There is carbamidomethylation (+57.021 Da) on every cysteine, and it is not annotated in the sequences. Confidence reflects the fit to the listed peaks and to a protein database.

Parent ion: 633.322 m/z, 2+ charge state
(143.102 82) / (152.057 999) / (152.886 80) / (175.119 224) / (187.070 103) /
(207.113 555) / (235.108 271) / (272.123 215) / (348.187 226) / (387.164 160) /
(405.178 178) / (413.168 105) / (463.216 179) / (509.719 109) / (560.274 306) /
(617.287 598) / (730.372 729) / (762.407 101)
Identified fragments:
y4: 348.187
y5 +N[Deamidated]: 463.216
y7 +GP: 617.287
y8 +I: 730.372
b2 +SF: 235.108
y6-NH3^2+: 272.123
b4-H2O: 405.178
a2: 207.113
Possible peptides:
1) SFTSIIGPN[Deamidated]GSGK, 0.98
PTMs: deamidation on N9
Formula: C55H88N14O20
Theoretical neutral mass: 1264.6299 Da
Explained intensity: 57%
Species: Caenorhabditis elegans
Residues whose order the peaks leave open: S1-F2, T3-I5, G7-P8, G10-K13

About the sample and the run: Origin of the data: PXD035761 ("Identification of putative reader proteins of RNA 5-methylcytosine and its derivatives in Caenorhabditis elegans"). Organism: Caenorhabditis elegans. Experimental condition: material: whole worm lysate, RNA bait pulldown; time: gravid adult; medium: NGM plates with E. coli HB101. The digestion used trypsin. MS instrument: Q Exactive. Multiply charged fragments may be listed at their singly charged m/z, since the data were charge-deconvoluted.